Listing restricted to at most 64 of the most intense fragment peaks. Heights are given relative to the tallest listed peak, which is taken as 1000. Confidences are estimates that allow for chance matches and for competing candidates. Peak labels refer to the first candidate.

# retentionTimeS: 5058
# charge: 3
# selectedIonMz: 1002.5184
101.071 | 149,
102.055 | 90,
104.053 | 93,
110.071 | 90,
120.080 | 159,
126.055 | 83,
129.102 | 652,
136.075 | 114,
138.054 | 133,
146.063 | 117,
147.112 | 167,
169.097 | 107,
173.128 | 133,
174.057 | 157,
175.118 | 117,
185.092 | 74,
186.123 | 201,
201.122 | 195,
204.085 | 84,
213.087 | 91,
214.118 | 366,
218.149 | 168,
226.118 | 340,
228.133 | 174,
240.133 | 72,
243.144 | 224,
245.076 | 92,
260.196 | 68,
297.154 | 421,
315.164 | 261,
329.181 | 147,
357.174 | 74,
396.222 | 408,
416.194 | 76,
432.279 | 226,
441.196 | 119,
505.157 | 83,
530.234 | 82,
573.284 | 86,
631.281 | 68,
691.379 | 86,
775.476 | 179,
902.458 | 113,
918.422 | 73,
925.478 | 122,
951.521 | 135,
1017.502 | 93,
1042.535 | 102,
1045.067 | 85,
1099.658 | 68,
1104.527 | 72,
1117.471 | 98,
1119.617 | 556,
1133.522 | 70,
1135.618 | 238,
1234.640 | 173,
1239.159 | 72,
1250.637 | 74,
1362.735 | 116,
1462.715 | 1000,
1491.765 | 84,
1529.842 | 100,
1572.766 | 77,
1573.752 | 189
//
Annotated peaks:
147.112  y1
218.149  y2
432.279  y4
951.521  y8
1119.617  y10
1234.640  y11
1362.735  y12
1491.765  y13
174.057  b1
416.194  b3
530.234  b4
631.281  b5
918.422  b8
1017.502  b9
1104.527  b10
129.102  y1-H2O
201.122  y2-NH3
1135.618  y21-H2O²⁺
146.063  a1
101.071  Q immonium
102.055  E immonium
104.053  M immonium
120.080  F immonium
Top candidate: [Acetyl]-MNKNTSTVVSPSLLEKDPAFQMITIAK [high, 90%]
Molecular formula: C132H221N33O42S2 | Monoisotopic mass: 3004.5613 Da | Intensity explained: 37% | Backbone bonds with an ion: 15 of 26 | Species: Homo sapiens | Residues the ladder does not order: N2-K3, S6-V8, P11-L14, P18-A19, F20-I23, T24-I25

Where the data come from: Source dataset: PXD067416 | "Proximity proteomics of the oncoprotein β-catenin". Sample: Homo sapiens. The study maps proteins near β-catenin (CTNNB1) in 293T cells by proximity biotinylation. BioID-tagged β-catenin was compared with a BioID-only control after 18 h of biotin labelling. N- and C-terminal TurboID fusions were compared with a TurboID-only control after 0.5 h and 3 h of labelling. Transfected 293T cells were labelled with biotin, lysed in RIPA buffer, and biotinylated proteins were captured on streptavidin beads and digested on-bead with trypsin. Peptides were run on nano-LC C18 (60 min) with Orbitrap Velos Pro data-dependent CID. Conditions of this sample: strain: HEK293T; material: cells, streptavidin pull-down of biotinylated proteins; treatment: biotin; dose: 500 µM biotin; time: 3 h biotin labelling; medium: DMEM with 10% fetal bovine serum. The peptides result from digestion with trypsin. The mass spectrometer used was LTQ Orbitrap Velos, with HCD as the fragmentation method.